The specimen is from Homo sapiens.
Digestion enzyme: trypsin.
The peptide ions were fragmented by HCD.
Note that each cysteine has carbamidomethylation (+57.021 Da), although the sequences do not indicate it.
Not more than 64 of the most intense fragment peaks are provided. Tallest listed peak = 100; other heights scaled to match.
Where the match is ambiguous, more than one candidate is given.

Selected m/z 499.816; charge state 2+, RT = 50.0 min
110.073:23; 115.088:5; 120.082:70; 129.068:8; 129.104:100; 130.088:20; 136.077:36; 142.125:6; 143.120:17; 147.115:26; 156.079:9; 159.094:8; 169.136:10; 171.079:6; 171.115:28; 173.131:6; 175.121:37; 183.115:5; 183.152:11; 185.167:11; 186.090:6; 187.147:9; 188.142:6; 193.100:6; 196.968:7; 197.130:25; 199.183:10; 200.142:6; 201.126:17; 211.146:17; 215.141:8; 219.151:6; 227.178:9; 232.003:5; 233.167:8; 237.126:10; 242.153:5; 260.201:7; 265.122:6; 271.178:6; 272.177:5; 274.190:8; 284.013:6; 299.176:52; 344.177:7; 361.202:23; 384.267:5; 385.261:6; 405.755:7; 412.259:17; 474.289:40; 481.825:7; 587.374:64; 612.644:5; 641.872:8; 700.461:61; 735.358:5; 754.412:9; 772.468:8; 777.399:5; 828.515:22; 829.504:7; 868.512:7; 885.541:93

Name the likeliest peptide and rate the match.
IGQLIIWR
Confidence: near certain, 99%

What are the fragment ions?
885.541 -> y7; 587.374 -> y4; 700.461 -> y5; 299.176 -> b3; 474.289 -> y3; 175.121 -> y1; 171.115 -> b2; 361.202 -> y2; 828.515 -> y6; 412.259 -> b4; 143.120 -> a2; 199.183 -> internal LI-28; 227.178 -> internal LI; 159.094 -> W immonium; 868.512 -> y7-17; 344.177 -> y2-17; 271.178 -> a3; 186.090 -> internal GQ; 242.153 -> internal QL; 384.267 -> a4